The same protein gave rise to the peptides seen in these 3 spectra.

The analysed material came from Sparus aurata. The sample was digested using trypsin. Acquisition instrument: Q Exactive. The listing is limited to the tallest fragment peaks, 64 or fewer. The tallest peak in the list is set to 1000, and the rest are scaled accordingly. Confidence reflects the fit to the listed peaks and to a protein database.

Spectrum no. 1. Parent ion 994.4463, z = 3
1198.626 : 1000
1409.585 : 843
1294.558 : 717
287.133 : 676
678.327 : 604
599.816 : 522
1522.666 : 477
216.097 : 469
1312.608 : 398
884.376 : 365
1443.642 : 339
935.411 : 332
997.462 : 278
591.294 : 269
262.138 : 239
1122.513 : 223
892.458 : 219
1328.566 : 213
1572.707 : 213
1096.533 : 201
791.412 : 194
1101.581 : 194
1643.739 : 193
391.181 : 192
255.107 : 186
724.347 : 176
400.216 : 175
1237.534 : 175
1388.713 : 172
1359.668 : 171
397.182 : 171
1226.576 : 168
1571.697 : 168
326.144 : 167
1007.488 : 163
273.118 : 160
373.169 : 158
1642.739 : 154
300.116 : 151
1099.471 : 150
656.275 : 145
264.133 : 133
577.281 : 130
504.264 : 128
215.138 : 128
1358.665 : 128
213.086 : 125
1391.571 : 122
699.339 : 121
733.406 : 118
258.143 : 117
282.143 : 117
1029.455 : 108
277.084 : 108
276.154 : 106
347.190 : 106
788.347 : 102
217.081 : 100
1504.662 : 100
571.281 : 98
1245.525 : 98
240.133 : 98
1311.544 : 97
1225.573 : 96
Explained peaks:
262.14 → y2 +DK
391.18 → y3 +E
504.26 → y4 +L
591.29 → y5 +S
678.33 → y6 +S
791.41 → y7 +L
892.46 → y8 +T
1007.49 → y9 +D
1122.51 → y10 +D
1237.53 → y11 +D
1294.56 → y12 +G
1409.59 → y13 +D
1522.67 → y14 +L
216.10 → b2 +SQ
287.13 → b3 +A
400.22 → b4 +L
571.28 → b6 +GN
699.34 → b7 +Q
1029.46 → b10 +NSE
1245.53 → b12 +SE
373.17 → y3-H2O
1391.57 → y13-H2O
1504.66 → y14-H2O
1328.57 → b13-H2O
215.14 → int TL
217.08 → int SE
Match: SQALGNQNSESETLLDGDDDTLSSLEDK, probability 99%
Likely also present: M[+15.9949]EPTIEAFPTTVSAQC[+57.0215]PPAAEGTSLVEK, charge 3, m/z 993.14; its peaks: y2 276.15, b2 277.08, y7 733.41, b7 788.35, b8 935.41, y12 1198.63

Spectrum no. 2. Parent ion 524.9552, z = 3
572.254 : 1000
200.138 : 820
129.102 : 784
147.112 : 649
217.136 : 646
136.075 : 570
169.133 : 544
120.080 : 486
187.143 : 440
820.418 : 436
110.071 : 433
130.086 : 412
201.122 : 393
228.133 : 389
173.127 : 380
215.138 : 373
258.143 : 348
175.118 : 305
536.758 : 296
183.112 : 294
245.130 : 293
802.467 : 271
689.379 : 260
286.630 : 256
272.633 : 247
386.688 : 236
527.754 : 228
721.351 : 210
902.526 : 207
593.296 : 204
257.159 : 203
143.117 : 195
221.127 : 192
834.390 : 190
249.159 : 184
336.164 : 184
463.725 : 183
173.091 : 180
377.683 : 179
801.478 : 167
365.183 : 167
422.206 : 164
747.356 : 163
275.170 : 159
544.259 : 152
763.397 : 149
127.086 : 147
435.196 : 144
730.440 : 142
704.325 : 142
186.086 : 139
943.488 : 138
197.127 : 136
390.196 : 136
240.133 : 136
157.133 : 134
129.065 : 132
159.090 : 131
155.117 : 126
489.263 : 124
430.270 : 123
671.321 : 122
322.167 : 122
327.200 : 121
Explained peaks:
147.11 → y1 +K
275.17 → y2 +Q
730.44 → y6
801.48 → y7 +A
902.53 → y8 +T
435.20 → b3 +YRD
572.25 → b4 +H
286.63 → b4²⁺
671.32 → b5 +V
336.16 → b5²⁺
386.69 → b6²⁺ +T
422.21 → b7²⁺ +A
536.76 → b9²⁺ +TQ
593.30 → b10²⁺ +L
129.10 → y1-H2O
130.09 → y1-NH3
257.16 → y2-H2O
258.14 → y2-NH3
377.68 → b6-H2O²⁺
463.73 → b8-H2O²⁺
527.75 → b9-H2O²⁺
544.26 → a4
110.07 → H immonium
136.08 → Y immonium
Match: YRDHVTATQLIQK, probability 99%

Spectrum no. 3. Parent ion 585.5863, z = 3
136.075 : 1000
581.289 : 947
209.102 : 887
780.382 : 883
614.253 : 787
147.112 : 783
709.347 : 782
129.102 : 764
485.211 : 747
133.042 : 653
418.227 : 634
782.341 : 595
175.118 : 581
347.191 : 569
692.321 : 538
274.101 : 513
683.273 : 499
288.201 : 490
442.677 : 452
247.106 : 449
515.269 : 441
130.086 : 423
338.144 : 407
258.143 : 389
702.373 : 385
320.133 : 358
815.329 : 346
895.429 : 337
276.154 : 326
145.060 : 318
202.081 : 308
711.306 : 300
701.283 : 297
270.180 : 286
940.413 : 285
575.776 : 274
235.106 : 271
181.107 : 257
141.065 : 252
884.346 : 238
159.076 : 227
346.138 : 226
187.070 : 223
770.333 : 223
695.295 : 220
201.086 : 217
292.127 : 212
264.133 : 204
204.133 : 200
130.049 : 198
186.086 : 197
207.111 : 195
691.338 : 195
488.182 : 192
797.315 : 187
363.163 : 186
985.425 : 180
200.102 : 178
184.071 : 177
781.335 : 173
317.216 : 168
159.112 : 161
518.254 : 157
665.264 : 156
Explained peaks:
147.11 → y1 +K
276.15 → y2 +E
347.19 → y3 +A
418.23 → y4 +A
581.29 → y5 +Y
709.35 → y6 +Q
780.38 → y7 +A
940.41 → y8 +C[+57.0215]
209.10 → b2 +HA
338.14 → b3 +E
485.21 → b4 +F
614.25 → b5 +E
701.28 → b6 +S
815.33 → b7 +N
488.18 → b8²⁺ +C[+57.0215]
129.10 → y1-H2O
130.09 → y1-NH3
258.14 → y2-H2O
691.34 → y6-H2O
692.32 → y6-NH3
320.13 → b3-H2O
683.27 → b6-H2O
797.32 → b7-H2O
181.11 → a2
184.07 → int SN-H2O
200.10 → int AQ
201.09 → int AE
202.08 → int SN
207.11 → int YA-CO
235.11 → int YA
264.13 → int QY-CO
292.13 → int QY
363.16 → int AQY
133.04 → C(cam) immonium
136.08 → Y immonium
Match: HAEFESNC[+57.0215]AQYAAEK, probability 99%

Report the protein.
Neurobeachin (LRBA, A0A671U652).